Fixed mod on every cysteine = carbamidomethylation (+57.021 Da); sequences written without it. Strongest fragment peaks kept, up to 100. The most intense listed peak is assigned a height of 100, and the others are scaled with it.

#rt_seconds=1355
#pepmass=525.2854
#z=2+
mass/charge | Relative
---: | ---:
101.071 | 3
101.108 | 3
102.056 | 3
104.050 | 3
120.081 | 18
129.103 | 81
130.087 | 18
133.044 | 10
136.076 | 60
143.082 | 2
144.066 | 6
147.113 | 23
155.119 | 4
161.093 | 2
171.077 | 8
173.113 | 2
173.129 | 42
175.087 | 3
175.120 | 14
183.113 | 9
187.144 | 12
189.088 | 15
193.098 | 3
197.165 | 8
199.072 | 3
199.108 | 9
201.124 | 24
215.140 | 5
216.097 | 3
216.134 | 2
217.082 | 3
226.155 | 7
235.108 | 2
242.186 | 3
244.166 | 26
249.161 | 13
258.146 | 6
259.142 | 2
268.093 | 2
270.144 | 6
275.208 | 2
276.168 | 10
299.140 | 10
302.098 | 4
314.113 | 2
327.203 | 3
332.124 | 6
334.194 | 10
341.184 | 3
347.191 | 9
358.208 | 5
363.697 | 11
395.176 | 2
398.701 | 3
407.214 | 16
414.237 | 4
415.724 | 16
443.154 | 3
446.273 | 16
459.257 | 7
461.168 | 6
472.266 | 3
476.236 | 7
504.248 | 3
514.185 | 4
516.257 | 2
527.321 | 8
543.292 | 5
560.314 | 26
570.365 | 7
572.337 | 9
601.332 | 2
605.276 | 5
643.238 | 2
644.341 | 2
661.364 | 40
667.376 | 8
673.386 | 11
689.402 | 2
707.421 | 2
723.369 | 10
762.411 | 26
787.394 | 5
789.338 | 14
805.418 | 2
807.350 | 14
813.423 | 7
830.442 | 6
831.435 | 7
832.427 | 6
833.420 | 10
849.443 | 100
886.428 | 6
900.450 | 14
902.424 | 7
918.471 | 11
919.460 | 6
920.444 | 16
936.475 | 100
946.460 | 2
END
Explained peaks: 936.475 is y9 | 849.443 is y8 | 173.129 is a2 | 661.364 is y6 | 762.411 is y7 | 560.314 is y5 | 201.124 is b2 | 446.273 is y4 | 175.120 is y1 | 918.471 is y9-H2O | 276.168 is y2 | 183.113 is b2-H2O | 831.435 is y8-H2O | 270.144 is b3-H2O | 543.292 is y5-NH3 | 644.341 is y6-NH3 | 259.142 is y2-NH3
Call: ISSTTNGLTR
Estimated probability: 99%
Not ruled out: none
Chemical formula: C42H76N14O17
Mass error: +4.7 ppm
Matched intensity: 39%
Bonds covered: 8 of 9
Taxon: Clostridioides difficile

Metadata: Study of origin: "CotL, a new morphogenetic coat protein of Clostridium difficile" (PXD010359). The biological source of the sample is Clostridioides difficile 630. Sample details: strain: 630; material: spores; extract: total spore proteins, urea 8 M. For digestion, trypsin was used. Instrument used: Q Exactive HF. Fragmentation used: HCD.